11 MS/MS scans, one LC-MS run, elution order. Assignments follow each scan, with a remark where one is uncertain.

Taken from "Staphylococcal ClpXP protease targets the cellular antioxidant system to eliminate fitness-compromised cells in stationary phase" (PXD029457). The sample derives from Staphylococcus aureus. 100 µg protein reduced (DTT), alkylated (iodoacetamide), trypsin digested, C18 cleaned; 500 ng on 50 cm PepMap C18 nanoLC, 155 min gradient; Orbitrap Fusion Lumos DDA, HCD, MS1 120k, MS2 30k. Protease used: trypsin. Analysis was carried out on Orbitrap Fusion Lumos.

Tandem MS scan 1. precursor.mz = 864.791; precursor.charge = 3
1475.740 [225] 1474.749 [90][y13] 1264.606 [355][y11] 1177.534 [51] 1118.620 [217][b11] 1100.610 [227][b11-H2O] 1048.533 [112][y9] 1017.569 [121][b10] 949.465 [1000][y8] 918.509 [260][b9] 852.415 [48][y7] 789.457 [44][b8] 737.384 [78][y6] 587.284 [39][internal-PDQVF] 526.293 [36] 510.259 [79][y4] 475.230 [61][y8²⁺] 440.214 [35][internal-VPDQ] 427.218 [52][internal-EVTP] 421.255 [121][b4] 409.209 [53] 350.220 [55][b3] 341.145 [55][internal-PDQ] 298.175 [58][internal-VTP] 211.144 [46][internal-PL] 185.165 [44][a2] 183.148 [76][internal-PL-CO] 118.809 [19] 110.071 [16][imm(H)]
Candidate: IVHAPLTGEVTPLSEVPDQVFSEK
ID confidence: near certain
Elemental formula: C117H186N28O38
Order taken from the database: I1-H3, P5-G8, P12-L13, S14-E15, Q19-V20, F21-K24

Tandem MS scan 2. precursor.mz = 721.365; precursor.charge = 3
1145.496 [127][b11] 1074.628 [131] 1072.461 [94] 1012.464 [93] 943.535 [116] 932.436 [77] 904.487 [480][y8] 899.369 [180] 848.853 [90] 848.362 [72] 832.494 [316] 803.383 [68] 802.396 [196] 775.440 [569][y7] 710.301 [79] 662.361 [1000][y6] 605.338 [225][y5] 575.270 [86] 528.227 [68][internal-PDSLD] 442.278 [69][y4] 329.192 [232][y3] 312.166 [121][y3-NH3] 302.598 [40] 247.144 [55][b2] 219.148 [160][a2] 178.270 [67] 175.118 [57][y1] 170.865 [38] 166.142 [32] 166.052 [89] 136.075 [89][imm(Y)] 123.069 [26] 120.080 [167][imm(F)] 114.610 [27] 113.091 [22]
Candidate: VFPDSLDEGANIEIGYLPGR
ID confidence: very likely
Elemental formula: C97H148N24O32
Order taken from the database: V1-F2, P3-N11, P18-G19

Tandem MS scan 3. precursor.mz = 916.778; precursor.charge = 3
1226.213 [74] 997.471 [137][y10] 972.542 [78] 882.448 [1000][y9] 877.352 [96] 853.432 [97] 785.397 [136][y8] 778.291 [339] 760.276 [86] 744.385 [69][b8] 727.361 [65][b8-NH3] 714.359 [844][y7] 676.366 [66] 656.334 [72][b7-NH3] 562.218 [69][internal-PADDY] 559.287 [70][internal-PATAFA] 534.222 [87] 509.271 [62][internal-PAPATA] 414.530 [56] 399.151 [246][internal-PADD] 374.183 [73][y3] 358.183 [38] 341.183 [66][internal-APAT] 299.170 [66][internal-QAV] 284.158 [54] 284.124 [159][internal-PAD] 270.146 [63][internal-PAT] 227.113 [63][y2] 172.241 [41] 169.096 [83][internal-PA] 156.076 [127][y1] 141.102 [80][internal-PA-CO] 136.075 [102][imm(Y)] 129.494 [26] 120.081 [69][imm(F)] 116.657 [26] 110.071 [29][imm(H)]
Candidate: GSVTSIQAVFVPADDYTDPAPATAFAH
ID confidence: very likely
Elemental formula: C124H182N30O41
Order taken from the database: G1-A8, V9-T17, P21-A24

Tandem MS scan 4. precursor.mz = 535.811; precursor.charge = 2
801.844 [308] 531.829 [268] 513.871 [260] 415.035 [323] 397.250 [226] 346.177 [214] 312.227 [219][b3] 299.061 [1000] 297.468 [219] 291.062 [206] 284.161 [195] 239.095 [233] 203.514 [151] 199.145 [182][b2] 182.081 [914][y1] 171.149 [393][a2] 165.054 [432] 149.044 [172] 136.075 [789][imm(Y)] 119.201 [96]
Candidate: VVISLTYIY
ID confidence: toss-up

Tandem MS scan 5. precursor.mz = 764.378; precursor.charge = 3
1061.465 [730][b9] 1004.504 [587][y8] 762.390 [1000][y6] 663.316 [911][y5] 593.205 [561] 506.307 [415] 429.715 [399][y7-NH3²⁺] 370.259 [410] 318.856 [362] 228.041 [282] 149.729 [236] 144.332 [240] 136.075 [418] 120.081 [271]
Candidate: KVDMVDDEELLELVEMEVR
ID confidence: toss-up

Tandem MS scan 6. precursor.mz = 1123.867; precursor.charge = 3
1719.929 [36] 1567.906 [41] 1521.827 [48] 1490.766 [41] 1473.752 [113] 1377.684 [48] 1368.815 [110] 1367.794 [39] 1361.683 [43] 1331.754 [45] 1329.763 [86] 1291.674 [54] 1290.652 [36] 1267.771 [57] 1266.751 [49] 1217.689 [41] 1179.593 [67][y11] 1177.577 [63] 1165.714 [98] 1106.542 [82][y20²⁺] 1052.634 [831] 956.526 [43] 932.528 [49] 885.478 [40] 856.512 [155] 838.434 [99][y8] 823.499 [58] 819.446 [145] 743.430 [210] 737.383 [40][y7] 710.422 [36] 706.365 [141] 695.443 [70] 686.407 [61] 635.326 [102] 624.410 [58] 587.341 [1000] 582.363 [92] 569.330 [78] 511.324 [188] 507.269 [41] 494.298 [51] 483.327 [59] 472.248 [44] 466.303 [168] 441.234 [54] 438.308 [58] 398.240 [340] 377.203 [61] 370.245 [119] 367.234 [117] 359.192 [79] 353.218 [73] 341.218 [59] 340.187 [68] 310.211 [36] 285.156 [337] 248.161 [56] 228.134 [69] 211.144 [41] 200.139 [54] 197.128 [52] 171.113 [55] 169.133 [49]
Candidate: GQQIN[Deamidated]EGDFAPDFTVLDNDLNQVTLADYAGK
ID confidence: long shot
Also possible: GQQINEGDFAPDFTVLDN[Deamidated]DLNQVTLADYAGK (long shot)

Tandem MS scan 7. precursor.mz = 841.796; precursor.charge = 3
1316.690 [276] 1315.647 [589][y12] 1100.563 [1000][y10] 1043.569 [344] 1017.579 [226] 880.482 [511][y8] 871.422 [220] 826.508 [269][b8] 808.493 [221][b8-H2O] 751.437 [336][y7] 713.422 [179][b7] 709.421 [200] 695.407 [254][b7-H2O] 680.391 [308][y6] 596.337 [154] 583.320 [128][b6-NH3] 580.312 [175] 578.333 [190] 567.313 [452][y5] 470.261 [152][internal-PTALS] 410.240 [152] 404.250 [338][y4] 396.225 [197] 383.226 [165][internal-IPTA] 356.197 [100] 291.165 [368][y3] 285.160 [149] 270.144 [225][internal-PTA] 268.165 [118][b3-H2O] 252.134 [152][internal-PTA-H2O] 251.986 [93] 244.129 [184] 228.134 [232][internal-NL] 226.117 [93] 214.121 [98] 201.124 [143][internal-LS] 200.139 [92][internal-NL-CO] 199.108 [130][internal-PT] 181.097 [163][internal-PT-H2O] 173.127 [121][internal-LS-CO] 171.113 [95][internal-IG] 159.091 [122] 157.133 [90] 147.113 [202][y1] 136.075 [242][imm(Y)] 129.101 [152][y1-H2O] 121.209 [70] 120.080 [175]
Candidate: VSVNLSLIPTALSQGYEALYIGSK
ID confidence: very likely
Elemental formula: C115H187N27O36
Order taken from the database: V1-L7, P9-L12, S13-Q14, G15-Y16, G22-S23

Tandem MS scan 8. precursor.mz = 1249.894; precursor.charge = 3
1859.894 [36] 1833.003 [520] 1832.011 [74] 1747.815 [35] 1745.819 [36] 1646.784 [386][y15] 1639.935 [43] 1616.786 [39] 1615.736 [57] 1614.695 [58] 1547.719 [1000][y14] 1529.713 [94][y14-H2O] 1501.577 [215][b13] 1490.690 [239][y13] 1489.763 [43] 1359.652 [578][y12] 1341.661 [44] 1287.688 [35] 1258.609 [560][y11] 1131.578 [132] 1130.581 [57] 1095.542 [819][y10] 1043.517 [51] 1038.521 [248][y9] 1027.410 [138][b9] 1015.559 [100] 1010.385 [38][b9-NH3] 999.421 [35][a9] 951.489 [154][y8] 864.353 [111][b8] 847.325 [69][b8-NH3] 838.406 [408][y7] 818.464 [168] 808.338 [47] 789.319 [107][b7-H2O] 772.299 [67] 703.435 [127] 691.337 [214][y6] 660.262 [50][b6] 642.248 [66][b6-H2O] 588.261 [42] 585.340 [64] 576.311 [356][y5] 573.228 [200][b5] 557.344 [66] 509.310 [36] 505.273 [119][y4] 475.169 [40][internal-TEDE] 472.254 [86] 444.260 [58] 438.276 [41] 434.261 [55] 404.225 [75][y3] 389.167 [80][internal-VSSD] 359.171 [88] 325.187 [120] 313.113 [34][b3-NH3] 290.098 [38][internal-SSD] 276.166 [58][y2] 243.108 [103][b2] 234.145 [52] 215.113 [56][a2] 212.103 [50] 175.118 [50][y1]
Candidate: [Carbamidomethyl]-NASNESFGYTEDEIVSSDVVGMTYGSLFDATQTR
ID confidence: likely

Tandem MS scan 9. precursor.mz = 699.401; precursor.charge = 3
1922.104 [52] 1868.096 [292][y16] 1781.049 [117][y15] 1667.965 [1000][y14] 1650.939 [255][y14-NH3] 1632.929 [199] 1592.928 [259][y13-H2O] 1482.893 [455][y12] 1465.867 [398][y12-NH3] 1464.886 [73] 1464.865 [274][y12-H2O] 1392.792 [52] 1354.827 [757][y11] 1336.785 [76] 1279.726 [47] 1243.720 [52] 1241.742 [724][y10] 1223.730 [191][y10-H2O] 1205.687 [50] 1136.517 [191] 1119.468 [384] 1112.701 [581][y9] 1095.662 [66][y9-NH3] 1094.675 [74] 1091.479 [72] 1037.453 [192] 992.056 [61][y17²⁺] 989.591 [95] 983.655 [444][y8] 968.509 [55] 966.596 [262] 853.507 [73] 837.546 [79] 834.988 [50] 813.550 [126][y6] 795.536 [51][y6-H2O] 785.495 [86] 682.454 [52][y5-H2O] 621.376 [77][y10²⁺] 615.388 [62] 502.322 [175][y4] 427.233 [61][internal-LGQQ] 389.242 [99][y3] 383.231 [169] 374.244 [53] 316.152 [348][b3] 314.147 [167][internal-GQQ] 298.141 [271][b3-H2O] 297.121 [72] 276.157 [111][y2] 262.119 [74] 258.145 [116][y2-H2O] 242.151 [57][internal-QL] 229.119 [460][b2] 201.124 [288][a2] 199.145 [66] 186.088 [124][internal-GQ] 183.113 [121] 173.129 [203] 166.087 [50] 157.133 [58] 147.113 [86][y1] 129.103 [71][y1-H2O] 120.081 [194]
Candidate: LDSLGQQLEEGLLK[Butyryl]LIEK
ID confidence: long shot

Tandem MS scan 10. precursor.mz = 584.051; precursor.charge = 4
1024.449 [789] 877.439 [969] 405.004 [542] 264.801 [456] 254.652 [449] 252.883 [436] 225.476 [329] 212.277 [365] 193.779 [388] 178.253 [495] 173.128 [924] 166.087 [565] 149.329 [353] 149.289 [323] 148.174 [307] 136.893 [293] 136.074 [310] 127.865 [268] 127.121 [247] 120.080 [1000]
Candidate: no confident match

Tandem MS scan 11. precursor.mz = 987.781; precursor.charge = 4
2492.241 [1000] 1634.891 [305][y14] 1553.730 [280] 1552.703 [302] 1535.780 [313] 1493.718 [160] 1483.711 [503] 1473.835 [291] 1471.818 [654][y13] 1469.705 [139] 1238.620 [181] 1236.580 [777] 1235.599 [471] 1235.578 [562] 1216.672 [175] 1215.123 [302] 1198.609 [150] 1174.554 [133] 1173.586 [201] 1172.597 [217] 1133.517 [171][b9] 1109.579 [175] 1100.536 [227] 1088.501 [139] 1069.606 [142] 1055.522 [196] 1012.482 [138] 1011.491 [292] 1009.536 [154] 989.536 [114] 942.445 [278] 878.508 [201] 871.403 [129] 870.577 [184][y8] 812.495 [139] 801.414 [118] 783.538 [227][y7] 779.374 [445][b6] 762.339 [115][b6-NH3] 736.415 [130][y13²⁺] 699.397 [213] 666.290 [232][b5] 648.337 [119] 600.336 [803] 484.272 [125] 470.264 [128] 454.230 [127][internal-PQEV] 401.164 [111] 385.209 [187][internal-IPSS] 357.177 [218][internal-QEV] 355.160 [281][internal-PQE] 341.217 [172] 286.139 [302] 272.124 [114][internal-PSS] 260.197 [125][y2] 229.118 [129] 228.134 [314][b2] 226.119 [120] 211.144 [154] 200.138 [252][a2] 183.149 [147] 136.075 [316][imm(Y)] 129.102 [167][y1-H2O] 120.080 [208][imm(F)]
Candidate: NIYQM[Oxidation]IPQEVTPLIPSSLVATYPFNNESPIVTLIK as its M+2 isotope
ID confidence: very likely
Elemental formula: C182H289N41O54S
Order taken from the database: N1-I2, Y3-M5, P7-E9, V10-T21, P23-E27, P29-L33, I34-K35